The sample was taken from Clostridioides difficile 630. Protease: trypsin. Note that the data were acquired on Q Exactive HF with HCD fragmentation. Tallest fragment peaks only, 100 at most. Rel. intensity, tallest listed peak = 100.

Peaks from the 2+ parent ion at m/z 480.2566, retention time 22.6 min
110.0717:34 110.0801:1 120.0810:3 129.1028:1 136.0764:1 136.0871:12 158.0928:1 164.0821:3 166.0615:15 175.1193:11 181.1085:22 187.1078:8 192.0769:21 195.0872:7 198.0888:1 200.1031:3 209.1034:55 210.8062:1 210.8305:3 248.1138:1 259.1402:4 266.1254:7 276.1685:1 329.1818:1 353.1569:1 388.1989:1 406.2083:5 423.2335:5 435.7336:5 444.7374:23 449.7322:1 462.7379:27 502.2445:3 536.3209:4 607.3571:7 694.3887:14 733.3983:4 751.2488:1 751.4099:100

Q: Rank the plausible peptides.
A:
#1 AHGSAIFTR | 0.99

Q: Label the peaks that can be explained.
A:
| m/z | ion |
|---|---|
| 751.4099 | y(7) |
| 209.1034 | b(2) |
| 110.0717 | imm H |
| 444.7374 | y(8)++ |
| 181.1085 | a(2) |
| 694.3887 | y(6) |
| 175.1193 | y(1) |
| 266.1254 | b(3) |
| 607.3571 | y(5) |
| 195.0872 | int(HG) |
| 423.2335 | y(3) |
| 406.2083 | y(3)-NH3 |
| 435.7336 | y(8)-H2O++ |
| 733.3983 | y(7)-H2O |
| 259.1402 | y(2)-NH3 |
| 536.3209 | y(4) |
| 120.0810 | imm F |
| 248.1138 | b(3)-H2O |
| 158.0928 | y(1)-NH3 |
| 329.1818 | int(GSAI) |
| 353.1569 | b(4) |
| 276.1685 | y(2) |

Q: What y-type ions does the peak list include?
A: y1, y2, y3, y4, y5, y6, y7 and y8.

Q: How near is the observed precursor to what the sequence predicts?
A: The m/z calculates to 480.2565, so the error is +0.2 ppm.